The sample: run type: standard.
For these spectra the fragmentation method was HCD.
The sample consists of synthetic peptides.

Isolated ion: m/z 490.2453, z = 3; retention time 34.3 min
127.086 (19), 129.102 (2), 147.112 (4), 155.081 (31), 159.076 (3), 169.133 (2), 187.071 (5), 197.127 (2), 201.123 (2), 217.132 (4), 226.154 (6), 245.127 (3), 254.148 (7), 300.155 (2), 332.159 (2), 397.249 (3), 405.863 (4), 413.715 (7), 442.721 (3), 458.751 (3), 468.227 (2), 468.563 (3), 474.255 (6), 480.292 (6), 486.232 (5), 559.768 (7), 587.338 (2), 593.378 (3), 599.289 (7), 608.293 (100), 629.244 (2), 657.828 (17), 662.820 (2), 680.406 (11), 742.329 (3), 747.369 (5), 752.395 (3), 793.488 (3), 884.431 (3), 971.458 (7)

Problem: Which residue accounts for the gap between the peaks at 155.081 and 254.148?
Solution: They sit 99.067 apart, and that matches valine (V) (residue mass 99.068).

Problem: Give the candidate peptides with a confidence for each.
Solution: GPVPFSHC[Carbamidomethyl]LPTEK (0.99)

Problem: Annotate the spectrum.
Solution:
mz,ion
608.293,y10^2
155.081,b2
127.086,a2
657.828,y11^2
254.148,b3
971.458,y8
599.289,y10-18^2
559.768,y9^2
474.255,y4
226.154,a3
486.232,y8^2
747.369,y6
217.132,int(PF-28)
147.112,y1
405.863,y10^3
742.329,int(PFSHC[Carbamidomethyl]L)
245.127,int(PF)
884.431,y7
442.721,y7^2
129.102,y1-18
332.159,int(PFS)
629.244,int(PFSHC[Carbamidomethyl])
197.127,int(PV)
587.338,y5
169.133,int(PV-28)